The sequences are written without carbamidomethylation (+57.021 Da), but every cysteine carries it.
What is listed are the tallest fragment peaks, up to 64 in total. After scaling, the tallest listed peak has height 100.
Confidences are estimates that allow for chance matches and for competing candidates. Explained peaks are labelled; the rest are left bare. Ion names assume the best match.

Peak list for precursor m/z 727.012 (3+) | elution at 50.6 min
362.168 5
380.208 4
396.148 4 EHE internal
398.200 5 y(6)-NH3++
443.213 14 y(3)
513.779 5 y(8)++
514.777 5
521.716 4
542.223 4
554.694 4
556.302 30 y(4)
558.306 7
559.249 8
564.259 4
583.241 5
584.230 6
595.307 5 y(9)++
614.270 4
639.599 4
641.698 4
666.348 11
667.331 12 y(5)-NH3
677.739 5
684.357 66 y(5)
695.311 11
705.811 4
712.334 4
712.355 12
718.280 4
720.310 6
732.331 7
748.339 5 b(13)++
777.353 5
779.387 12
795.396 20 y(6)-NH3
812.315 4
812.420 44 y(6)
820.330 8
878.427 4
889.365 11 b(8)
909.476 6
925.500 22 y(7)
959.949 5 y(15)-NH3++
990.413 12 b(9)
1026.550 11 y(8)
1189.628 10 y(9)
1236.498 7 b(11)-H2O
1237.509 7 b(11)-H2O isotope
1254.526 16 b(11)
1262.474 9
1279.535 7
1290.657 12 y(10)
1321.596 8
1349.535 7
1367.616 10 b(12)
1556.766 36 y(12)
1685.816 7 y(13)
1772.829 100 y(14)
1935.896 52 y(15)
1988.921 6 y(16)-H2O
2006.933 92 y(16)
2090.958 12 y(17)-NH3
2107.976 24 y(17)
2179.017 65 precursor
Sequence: ATAYSEHETYTLQQLMHR (0.99)
PTMs: none
Molecular formula: C94H143N27O31S
Share of listed intensity explained: 78%
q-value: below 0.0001
Order taken from the database: H7-E8, M16-R18

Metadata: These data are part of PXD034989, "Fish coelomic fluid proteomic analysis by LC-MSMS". The peptides come from proteins digested with trypsin. Measured on timsTOF Pro.